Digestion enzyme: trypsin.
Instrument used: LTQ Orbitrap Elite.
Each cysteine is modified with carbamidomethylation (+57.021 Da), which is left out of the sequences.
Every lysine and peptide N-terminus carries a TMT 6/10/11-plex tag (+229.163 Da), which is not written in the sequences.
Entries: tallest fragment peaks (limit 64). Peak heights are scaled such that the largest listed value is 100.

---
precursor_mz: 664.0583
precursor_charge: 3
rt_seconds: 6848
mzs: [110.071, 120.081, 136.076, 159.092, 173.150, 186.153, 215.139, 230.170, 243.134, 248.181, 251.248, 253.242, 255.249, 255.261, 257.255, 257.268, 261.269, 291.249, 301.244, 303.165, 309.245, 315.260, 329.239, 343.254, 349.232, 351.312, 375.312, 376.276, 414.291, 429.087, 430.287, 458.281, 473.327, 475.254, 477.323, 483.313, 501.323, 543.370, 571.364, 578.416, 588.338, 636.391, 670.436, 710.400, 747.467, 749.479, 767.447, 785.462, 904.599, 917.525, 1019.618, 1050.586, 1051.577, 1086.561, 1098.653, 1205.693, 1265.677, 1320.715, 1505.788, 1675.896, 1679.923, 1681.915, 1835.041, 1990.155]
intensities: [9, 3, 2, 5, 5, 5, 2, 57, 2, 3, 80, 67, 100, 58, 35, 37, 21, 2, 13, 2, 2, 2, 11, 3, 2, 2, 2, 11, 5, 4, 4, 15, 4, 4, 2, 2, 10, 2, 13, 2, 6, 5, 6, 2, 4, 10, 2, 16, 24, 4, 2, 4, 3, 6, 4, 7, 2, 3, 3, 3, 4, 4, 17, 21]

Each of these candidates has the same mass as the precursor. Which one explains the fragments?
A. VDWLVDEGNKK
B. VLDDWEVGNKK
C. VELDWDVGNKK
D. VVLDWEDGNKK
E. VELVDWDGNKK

Candidate E. b and y ions that find a matching peak: 4 for A, 4 for B, 7 for C, 5 for D and 12 for E.

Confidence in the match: firm, 99%
Peak identities: [(159.092, "W immonium"), (230.170, "whole tag"), (301.244, "a1"), (329.239, "b1"), (376.276, "y1"), (430.287, "a2"), (458.281, "b2"), (543.370, "a3"), (571.364, "b3"), (670.436, "b4"), (710.400, "y8 2+"), (767.447, "b5-H2O"), (785.462, "b5"), (904.599, "y4"), (1019.618, "y5"), (1086.561, "b7"), (1205.693, "y6"), (1320.715, "y7"), (1990.155, "precursor")]